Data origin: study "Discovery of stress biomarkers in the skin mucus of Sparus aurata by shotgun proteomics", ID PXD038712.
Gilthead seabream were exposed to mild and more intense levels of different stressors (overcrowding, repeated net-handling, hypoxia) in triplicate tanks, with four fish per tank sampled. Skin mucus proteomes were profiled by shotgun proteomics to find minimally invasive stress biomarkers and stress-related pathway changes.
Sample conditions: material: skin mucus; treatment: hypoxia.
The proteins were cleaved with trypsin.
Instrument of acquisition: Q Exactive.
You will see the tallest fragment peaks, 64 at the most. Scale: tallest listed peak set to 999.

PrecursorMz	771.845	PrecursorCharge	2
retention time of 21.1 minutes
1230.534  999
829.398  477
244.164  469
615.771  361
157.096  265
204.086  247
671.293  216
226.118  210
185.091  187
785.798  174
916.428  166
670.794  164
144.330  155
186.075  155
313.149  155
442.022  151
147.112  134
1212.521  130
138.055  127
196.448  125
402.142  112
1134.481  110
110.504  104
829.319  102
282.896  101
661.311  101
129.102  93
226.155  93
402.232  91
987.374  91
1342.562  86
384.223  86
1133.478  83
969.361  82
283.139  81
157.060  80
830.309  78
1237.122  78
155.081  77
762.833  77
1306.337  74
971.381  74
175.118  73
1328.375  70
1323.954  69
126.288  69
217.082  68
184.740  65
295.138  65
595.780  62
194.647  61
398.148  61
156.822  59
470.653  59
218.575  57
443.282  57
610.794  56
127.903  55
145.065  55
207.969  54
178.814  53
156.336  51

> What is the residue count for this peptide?
16 residues.

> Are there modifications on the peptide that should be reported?
Yes, list carbamidomethylation on C6.

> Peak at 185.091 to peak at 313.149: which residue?
Delta = 128.058; match: glutamine (Q) (residue mass 128.059).

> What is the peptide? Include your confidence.
SPQPGC[Carbamidomethyl]SPAGSDGTPK
Certainty: 99%

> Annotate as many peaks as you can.
mz,ion
1230.53,y13
829.40,y9
244.16,y2
615.77,y13++
157.10,a2
671.29,y14-NH3++
226.12,internal PQ
185.09,b2
916.43,y10
670.79,y14-H2O++
313.15,b3
147.11,y1
1212.52,y13-H2O
402.14,internal PGC[Carbamidomethyl]S
1134.48,y12 M+1
661.31,y7
129.10,y1-H2O
226.16,y2-H2O
402.23,y4
384.22,y4-H2O
1133.48,y12
283.14,internal QPG
155.08,internal PG
762.83,parent-H2O++
295.14,b3-H2O

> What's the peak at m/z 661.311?
What appears at m/z 661.311 is y7, namely the last 7 residues (GSDGTPK), charge 1+.

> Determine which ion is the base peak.
Assignment for m/z 1230.534: y13, i.e. the last 13 residues (PGCSPAGSDGTPK), charge 1+.

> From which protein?
Nipped-B protein (NIPBL, A0A671VCF3), residues 266 to 281.

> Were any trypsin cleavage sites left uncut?
Missed cleavages: none.